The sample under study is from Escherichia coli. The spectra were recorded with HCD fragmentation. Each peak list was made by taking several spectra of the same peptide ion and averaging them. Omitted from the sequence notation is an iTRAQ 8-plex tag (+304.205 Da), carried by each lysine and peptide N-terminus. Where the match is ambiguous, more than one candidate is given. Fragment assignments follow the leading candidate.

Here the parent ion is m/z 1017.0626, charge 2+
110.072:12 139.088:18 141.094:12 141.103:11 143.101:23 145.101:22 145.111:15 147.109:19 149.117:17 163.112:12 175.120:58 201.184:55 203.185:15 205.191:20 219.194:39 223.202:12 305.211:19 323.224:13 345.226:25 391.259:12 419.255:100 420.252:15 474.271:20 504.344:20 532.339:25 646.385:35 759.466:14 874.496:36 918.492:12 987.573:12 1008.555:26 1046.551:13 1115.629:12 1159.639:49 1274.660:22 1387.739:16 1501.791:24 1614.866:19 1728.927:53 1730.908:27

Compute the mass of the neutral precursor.
By the relation M = (m/z − 1.00728) × 2, M is 2032.111 Da.

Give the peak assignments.
| m/z | ion |
|---|---|
| 175.120 | y_1 |
| 345.226 | y_3 |
| 474.271 | y_4 |
| 918.492 | y_8 |
| 1046.551 | y_9 |
| 1159.639 | y_10 |
| 1274.660 | y_11 |
| 1387.739 | y_12 |
| 1501.791 | y_13 |
| 1614.866 | y_14 |
| 419.255 | b_1 |
| 532.339 | b_2 |
| 646.385 | b_3 |
| 759.466 | b_4 |
| 874.496 | b_5 |
| 987.573 | b_6 |
| 1115.629 | b_7 |
| 391.259 | a_1 |
| 504.344 | a_2 |
| 1008.555 | precursor-NH3^2+ |
| 305.211 | intact tag |
| 420.252 | b_1 isotope |

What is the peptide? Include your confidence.
NLNLDLQTLTEEAVR (high)

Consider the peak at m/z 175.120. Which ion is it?
m/z 175.120 is labelled y_1, which refers to the last residue (R), charge 1+.

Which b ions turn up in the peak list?
b1, b2, b3, b4, b5, b6 and b7.

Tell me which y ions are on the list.
y1, y3, y4, y8, y9, y10, y11, y12, y13 and y14.

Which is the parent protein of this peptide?
Glycine--tRNA ligase beta subunit (glyS, P00961), residues 495 to 509.